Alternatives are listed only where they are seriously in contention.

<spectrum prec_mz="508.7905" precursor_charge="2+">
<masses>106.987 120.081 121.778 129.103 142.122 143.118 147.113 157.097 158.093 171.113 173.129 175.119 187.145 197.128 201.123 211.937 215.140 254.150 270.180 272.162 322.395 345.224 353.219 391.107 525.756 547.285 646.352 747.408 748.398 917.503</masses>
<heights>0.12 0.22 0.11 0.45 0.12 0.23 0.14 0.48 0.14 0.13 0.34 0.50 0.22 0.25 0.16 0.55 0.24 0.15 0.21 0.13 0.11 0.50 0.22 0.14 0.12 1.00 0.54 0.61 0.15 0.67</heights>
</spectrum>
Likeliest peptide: VGLTVSDAVR (99%)
Modified residues: none
Intensity explained: 80%
Backbone bonds with an ion: 7 of 9
Organism: Cupriavidus necator
Fragment matches: y_1 (175.119) | y_3 (345.224) | y_5 (547.285) | y_6 (646.352) | y_7 (747.408) | y_9 (917.503) | b_2 (157.097) | b_3 (270.180) | y_1-NH3 (158.093) | b_4-H2O (353.219) | a_2 (129.103) | int. GL-CO (143.118) | int. GL (171.113) | int. TV-CO (173.129) | int. LT-CO (187.145) | int. LT-H2O (197.128) | int. TV (201.123) | int. LT (215.140) | int. GLT-H2O (254.150) | int. GLT (272.162)

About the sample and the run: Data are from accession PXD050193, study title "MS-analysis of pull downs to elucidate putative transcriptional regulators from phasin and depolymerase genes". The sample comes from Cupriavidus necator H16. Conditions of this sample: strain: Re2058/pCB113 (derived from H16); material: promoter pull-down eluate from crude protein extract; medium: mineral salts medium with canola oil and urea; treatment: promoter DNA pull-down. Proteolysis: trypsin. Measured on Q Exactive HF. The peak lists were processed by MaxQuant, which moves fragments of known charge to their 1+ m/z.